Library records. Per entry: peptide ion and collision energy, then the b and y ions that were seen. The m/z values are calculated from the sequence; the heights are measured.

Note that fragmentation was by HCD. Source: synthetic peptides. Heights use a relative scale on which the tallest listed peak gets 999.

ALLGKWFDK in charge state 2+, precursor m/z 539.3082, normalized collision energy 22
147.113 170 [y1]; 185.128 490 [b2]; 262.140 60 [y2]
298.213 130 [b3]; 355.234 30 [b4]; 390.706 30 [y6(2+)]
409.208 50 [y3]; 447.248 999 [y7(2+)]; 483.329 40 [b5]
503.790 230 [y8(2+)]; 595.287 120 [y4]; 669.408 40 [b6]
723.382 50 [y5]; 780.404 519 [y6]; 816.477 80 [b7]
893.488 569 [y7]; 931.504 240 [b8]

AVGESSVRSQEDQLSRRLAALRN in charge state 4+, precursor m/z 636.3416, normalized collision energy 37
133.061 92 [y1]; 171.113 736 [b2]; 228.134 92 [b3]
289.162 92 [y2]; 357.177 131 [b4]; 407.256 13 [y7(2+)]
433.265 197 [y11(3+)]; 471.608 39 [y12(3+)]; 485.307 13 [y8(2+)]
501.254 13 [b10(2+)]; 586.319 13 [y15(3+)]; 629.321 13 [b17(3+)]
649.394 131 [y11(2+)]; 657.404 39 [y6]; 671.375 39 [y17(3+)]
700.386 53 [y18(3+)]; 706.908 26 [y12(2+)]; 729.396 184 [y19(3+)]
772.411 92 [y20(3+)]; 786.410 408 [b8]; 791.418 999 [y21(3+)]
824.441 92 [y22(3+)]; 1245.571 26 [b12]

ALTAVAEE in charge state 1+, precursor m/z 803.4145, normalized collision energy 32
148.060 73 [y1]; 185.128 272 [b2]; 277.103 145 [y2]
286.176 672 [b3]; 348.140 164 [y3]; 357.213 999 [b4]
447.209 91 [y4]; 456.282 472 [b5]; 518.246 36 [y5]
527.319 236 [b6]; 656.361 54 [b7]

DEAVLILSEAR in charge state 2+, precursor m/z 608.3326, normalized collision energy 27
175.119 30 [y1]; 245.077 509 [b2]; 246.156 90 [y2]
316.114 999 [b3]; 375.199 90 [y3]; 401.245 10 [y7(2+)]
415.182 450 [b4]; 462.231 350 [y4]; 528.266 230 [b5]
575.315 539 [y5]; 641.350 100 [b6]; 688.399 569 [y6]
754.435 20 [b7]; 801.483 869 [y7]; 900.551 190 [y8]
971.588 120 [y9]

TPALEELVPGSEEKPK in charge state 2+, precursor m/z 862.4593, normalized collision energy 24
199.108 20 [b2]; 244.166 150 [y2]; 270.145 80 [b3]
372.261 30 [y3]; 383.229 90 [b4]; 501.303 30 [y4]
512.271 110 [b5]; 641.314 100 [b6]; 727.891 30 [y13(2+)]
754.398 210 [b7]; 763.409 40 [y14(2+)]; 774.399 30 [y7]
811.935 60 [y15(2+)]; 853.467 529 [b8]; 871.452 999 [y8]
970.520 220 [y9]; 1083.604 100 [y10]; 1212.647 100 [y11]
1341.690 120 [y12]; 1352.658 10 [b13]; 1454.774 30 [y13]
1480.753 30 [b14]; 1525.811 20 [y14]